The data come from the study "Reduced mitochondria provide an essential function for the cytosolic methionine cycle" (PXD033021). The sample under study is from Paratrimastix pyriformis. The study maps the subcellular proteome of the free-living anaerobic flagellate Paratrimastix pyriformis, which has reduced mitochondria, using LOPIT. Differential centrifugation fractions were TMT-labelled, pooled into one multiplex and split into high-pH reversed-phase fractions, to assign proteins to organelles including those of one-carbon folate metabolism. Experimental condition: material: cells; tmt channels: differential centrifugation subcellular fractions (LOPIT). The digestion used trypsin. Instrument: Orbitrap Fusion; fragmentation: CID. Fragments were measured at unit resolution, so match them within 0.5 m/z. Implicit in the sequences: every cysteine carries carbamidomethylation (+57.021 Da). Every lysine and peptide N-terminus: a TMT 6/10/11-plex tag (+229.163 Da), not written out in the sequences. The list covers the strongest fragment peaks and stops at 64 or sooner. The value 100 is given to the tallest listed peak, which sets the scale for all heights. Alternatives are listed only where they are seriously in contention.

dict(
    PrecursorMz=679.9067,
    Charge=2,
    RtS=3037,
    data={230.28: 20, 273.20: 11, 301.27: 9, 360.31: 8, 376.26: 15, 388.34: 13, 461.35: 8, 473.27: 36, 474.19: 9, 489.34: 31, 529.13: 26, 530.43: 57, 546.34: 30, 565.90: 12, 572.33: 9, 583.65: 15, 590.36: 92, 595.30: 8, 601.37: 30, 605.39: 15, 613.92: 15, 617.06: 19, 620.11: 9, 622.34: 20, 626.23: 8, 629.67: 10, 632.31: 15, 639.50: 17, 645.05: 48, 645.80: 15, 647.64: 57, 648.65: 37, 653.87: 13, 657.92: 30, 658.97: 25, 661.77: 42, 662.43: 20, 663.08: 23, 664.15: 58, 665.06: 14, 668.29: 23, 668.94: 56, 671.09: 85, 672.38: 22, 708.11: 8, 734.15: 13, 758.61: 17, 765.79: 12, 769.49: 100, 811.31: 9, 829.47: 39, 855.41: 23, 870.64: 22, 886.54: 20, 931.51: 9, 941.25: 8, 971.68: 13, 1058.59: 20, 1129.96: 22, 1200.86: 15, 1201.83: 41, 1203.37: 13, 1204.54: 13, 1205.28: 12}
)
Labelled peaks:
a1	273.20
b1	301.27
a2	360.31
y1	376.26
b2	388.34
a3	461.35
y2	473.27
y2 13C	474.19
b3	489.34
y3	530.43
b4-H2O	572.33
b4	590.36
y4	601.37
p-H2O²⁺	671.09
y5	672.38
y6	769.49
b7	829.47
y7	870.64
b8	886.54
y8	971.68
y9	1058.59
Candidates:
1. ASTTPAAGPK: secure
Calculated monoisotopic mass: 1357.7971 Da; Mass error: +1.3 ppm; Intensity explained: 42%; Source protein: WW domain-containing protein (PAPYR_5035, A0ABQ8UL73); Protein's organism: Paratrimastix pyriformis; Order not fixed by the main ion series: none